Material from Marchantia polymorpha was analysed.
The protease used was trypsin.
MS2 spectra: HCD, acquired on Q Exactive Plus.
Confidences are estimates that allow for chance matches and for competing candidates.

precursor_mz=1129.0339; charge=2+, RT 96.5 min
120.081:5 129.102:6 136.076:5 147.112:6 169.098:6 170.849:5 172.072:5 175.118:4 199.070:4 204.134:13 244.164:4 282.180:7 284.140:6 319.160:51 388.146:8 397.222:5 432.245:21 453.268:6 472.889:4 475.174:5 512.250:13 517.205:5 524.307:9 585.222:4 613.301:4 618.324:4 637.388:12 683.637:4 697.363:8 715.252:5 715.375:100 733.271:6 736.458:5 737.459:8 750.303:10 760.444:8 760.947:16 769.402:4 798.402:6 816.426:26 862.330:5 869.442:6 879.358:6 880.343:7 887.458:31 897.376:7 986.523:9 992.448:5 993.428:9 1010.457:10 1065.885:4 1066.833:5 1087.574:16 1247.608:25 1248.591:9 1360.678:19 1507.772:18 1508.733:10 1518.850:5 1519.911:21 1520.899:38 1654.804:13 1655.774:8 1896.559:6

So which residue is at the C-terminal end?
Lysine, symbol K.

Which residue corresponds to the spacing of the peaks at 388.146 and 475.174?
They sit 87.028 apart, and that matches serine (S) (residue mass 87.032).

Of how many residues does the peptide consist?
20 residues long.

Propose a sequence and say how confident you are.
DTNGSQFFLC(cam)TVATPWLDGK (prob. 99%)

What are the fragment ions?
147.112 -> y1, 204.134 -> y2, 319.160 -> y3, 432.245 -> y4, 618.324 -> y5, 715.375 -> y6, 816.426 -> y7, 887.458 -> y8, 986.523 -> y9, 1087.574 -> y10, 1247.608 -> y11, 1360.678 -> y12, 1507.772 -> y13, 1654.804 -> y14, 388.146 -> b4, 475.174 -> b5, 750.303 -> b7, 897.376 -> b8, 1010.457 -> b9, 129.102 -> y1-H2O, 697.363 -> y6-H2O, 798.402 -> y7-H2O, 869.442 -> y8-H2O, 199.070 -> b2-H2O, 585.222 -> b6-H2O, 733.271 -> b7-NH3, 879.358 -> b8-H2O, 880.343 -> b8-NH3, 992.448 -> b9-H2O, 993.428 -> b9-NH3, 172.072 -> int NG, 284.140 -> int PW, 397.222 -> int PWL, 512.250 -> int PWLD, 120.081 -> immonium F
Further peaks fit a co-eluting peptide: APLIEIVPPVNAPSPTILALTK, charge 2, m/z 1127.67; its peaks: 169.098 -> b2, 282.180 -> b3, 524.307 -> b5, 637.388 -> b6, 736.458 -> b7